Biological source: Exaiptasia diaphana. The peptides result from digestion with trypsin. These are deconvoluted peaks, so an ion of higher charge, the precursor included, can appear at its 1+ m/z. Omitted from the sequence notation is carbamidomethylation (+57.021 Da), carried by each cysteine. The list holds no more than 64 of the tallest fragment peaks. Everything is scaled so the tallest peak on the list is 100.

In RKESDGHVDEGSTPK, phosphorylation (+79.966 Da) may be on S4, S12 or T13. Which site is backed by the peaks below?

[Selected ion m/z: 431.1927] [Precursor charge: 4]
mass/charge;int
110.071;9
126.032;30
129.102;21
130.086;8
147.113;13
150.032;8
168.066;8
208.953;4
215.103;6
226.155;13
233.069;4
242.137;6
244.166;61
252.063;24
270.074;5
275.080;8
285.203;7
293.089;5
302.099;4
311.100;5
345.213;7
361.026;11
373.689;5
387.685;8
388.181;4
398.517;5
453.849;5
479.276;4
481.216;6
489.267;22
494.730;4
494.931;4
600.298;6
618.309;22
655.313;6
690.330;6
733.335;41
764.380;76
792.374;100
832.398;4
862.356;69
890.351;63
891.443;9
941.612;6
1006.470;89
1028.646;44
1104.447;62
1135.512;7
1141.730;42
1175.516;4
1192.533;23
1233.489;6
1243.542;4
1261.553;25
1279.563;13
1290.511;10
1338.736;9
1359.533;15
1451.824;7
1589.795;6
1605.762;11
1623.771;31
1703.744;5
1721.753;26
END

Take y7 at 733.335, b7 at 890.351 and b9 at 1104.447: this evidence fits S4 and not S12. Ion evidence (y7 at 733.335, b7 at 890.351 and b9 at 1104.447) fits S4, not T13. Site assignment: S4 (RKES[Phospho]DGHVDEGSTPK).

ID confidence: almost certain
Explained peaks: b7-H3PO4 (792.374), b9-H3PO4 (1006.470), a7 (862.356), b7 (890.351), b9 (1104.447), y2 (244.166), y7 (733.335), prec (1721.753), b11-H3PO4 (1192.533), y5 (489.267), y6 (618.309), y1-H2O (129.102), b12-H2O (1359.533), y1 (147.113), y2-H2O (226.155), b12-H3PO4 (1279.563), b11 (1290.511), immonium H (110.071), b8-H3PO4 (891.443), y1-NH3 (130.086), b10-H3PO4 (1135.512), y3 (345.213), b2 (285.203), y6-H2O (600.298), b6-H3PO4 (655.313), b10 (1233.489), b4-H3PO4++ (242.137), internal-VD (215.103), internal-DEG (302.099), y8 (832.398)